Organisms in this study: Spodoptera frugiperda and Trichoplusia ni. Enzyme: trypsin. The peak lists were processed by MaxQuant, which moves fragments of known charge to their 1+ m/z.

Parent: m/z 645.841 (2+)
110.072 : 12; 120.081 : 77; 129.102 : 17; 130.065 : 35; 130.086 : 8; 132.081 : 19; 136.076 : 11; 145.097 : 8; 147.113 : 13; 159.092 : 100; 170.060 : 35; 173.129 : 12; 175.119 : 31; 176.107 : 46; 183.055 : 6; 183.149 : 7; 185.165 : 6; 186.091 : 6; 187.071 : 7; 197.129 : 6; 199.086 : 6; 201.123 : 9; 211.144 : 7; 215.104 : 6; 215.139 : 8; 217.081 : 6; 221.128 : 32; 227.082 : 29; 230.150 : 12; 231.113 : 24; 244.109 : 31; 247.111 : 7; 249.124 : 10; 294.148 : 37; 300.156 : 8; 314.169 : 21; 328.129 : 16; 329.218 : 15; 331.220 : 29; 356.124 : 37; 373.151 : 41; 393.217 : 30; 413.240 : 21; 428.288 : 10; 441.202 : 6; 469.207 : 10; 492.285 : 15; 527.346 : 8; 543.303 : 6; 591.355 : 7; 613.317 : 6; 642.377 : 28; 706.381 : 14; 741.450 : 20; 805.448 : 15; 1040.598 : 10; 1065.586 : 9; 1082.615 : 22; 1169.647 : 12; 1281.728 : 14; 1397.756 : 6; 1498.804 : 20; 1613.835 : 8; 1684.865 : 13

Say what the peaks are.
147.113 (y1 +K), 294.148 (y2 +M[Oxidation]), 393.217 (y3 +V), 492.285 (y4 +V), 591.355 (y5 +V), 706.381 (y6 +D), 805.448 (y7 +V), 244.109 (b2 +WG), 373.151 (b3 +E), 129.102 (y1-H2O), 130.086 (y1-NH3), 230.150 (y2-CH4SO), 329.218 (y3-CH4SO), 428.288 (y4-CH4SO), 741.450 (y7-CH4SO), 1040.598 (y10-CH4SO), 300.156 (int. GEI), 314.169 (int. VDV), 413.240 (int. VDVV), 159.092 (imm W)

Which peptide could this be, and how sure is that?
WGEIVDVVVM[Oxidation]K (high, 99%)

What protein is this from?
SFRICE_017993 (SFRICE_017993, A0A2H1VD13, Spodoptera frugiperda), residues 41 to 51 (other genes whose proteins hold it: 4).